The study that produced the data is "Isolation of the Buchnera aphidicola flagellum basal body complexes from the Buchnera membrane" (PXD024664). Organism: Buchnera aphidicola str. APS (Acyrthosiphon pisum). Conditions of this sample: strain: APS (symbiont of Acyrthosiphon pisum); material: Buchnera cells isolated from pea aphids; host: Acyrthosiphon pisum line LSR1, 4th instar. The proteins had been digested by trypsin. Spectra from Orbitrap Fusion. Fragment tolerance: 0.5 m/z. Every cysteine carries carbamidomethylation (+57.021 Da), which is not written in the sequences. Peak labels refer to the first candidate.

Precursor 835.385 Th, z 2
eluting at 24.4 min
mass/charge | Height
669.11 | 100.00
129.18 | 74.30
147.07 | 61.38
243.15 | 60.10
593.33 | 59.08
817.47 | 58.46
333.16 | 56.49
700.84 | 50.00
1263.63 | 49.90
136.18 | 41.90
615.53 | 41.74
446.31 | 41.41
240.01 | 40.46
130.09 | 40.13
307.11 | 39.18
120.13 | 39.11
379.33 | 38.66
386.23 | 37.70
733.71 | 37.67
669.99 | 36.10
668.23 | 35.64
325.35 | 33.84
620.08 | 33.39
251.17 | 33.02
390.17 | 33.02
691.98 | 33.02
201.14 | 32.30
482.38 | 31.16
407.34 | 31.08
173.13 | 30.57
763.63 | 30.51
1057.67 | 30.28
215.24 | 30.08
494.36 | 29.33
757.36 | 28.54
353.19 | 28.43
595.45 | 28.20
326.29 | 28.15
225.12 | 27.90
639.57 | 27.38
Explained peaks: y1 (147.07), y2 (307.11), y5 (593.33), y11 (1263.63), y12++ (700.84), y13++ (757.36), b4 (407.34), b5 (494.36), a2 or y1-H2O (129.18), imm(F) (120.13), imm(Y) (136.18)
Ranked matches:
1) GVLHSFTGDYNTACK (high)
PTMs: only the fixed ones
Share of listed intensity explained: 31%
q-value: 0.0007
From protein: Uncharacterized metal-dependent hydrolase BU355 (BU355, P57436)
Observed mass: 1668.755 Da
Order not fixed by the main ion series: G1-V2, F6-Y10, N11-A13